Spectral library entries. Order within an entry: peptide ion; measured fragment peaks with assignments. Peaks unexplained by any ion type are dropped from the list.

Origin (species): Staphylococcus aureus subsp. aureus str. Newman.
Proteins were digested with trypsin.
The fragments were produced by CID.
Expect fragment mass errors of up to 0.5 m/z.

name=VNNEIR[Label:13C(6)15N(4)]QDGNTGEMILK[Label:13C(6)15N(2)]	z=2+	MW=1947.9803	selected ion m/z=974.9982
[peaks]
512.4	32 y4
736.6	35 b6
776.1	51 b14-H2O^2
799.6	35 y7
864.6	28 b7
868.6	38 y15^2
962.6	31 b8-NH3
979.7	43 b8
1150.8	53 b10
1251.8	27 b11
1308.8	29 b12
1380.0	27 y12
1437.8	87 b13
1438.9	27 b13 iso1
1568.8	50 b14
1570.0	30 b14 iso1
1682.0	100 b15
1682.9	34 b15 iso1
1795.1	54 b16
1796.0	27 b16 iso1
Reliability: secure

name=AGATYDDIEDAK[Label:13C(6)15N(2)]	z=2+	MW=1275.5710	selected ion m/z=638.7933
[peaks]
301.2	6 b4
341.2	4 y3
446.3	10 b5-H2O
464.4	5 b5
470.3	6 y4
539.3	11 y9^2
565.8	13 y10-H2O^2
574.8	13 y10^2
579.4	6 b6
583.4	6 y5
594.3	9 y11-H2O^2
629.8	100 precursor-H2O^2
676.5	2 b7-H2O
698.3	10 y6
789.3	4 b8-H2O
807.5	3 b8
813.5	38 y7
918.5	3 b9-H2O
936.6	3 b9
976.6	40 y8
1051.5	6 b10
1077.7	18 y9
Reliability: secure

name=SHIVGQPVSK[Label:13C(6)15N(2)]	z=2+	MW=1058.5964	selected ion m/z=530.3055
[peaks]
225.1	18 b2
338.2	20 b3
437.3	10 b4
438.4	6 y4
494.5	13 b5
521.1	100 precursor-H2O^2
622.4	6 b6
623.4	16 y6
722.5	42 y7
723.4	4 y7 iso1
835.6	39 y8
Reliability: secure